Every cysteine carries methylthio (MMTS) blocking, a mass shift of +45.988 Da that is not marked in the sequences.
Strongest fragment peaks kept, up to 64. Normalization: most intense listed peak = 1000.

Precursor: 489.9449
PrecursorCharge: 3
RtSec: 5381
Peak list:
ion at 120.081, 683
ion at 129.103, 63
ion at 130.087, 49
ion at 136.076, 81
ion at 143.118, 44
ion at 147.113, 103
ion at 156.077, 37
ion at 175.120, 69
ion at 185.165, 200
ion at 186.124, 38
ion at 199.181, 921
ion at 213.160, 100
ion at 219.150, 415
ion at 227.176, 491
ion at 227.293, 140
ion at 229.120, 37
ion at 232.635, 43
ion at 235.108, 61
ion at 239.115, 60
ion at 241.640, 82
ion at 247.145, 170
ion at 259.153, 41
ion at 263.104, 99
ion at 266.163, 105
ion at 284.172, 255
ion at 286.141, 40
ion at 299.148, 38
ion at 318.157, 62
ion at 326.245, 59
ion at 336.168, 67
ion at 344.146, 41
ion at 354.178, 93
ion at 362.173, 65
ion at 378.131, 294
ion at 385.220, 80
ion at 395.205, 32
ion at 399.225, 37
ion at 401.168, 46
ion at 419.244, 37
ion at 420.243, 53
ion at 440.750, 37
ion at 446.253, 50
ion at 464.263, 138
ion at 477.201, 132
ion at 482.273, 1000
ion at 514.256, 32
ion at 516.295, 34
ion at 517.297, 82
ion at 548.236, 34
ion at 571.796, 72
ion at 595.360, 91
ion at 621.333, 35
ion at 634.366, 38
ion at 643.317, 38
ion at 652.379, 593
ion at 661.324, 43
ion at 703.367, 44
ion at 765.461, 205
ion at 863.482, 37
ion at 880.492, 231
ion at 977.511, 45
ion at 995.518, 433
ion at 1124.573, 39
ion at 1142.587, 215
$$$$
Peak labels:
mz,ion
147.113,y1
284.172,y2
385.220,y3
482.273,y4
241.640,y4^2
595.360,y5
652.379,y6
765.461,y7
880.492,y8
440.750,y8^2
995.518,y9
1142.587,y10
571.796,y10^2
621.333,y11^2
227.176,b2
326.245,b3
703.367,b6
129.103,y1-H2O
130.087,y1-NH3
266.163,y2-H2O
464.263,y4-H2O
232.635,y4-H2O^2
634.366,y6-H2O
977.511,y9-H2O
1124.573,y10-H2O
199.181,a2
185.165,int. LV-CO
213.160,int. LV
219.150,int. VF-CO
229.120,int. DL
235.108,int. FD-CO
239.115,int. TH
247.145,int. VF
263.104,int. FD
286.141,int. DLG
318.157,int. PTH-H2O
336.168,int. PTH
344.146,int. DDL
362.173,int. VFD
378.131,int. FDD
399.225,int. DLGL
401.168,int. DDLG
477.201,int. VFDD
120.081,imm F
Likeliest peptide: LLVFDDLGLPTHK [near certain]
Monoisotopic mass: 1466.8133 Da; Backbone bonds with an ion: 11 of 12; Precursor neutral mass: 1466.813 Da; Order not shown by the fragments: none

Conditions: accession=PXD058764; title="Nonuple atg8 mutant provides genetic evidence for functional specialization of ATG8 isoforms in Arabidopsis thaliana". Organism: Arabidopsis thaliana. Sample conditions: strain: Col-0; material: seedlings, 7-day-old; extract: streptavidin pull-down of biotinylated proteins, on-bead trypsin digest. Digestion of the proteins employed trypsin. Tandem mass spectra were obtained on Orbitrap Exploris 480 by means of HCD fragmentation.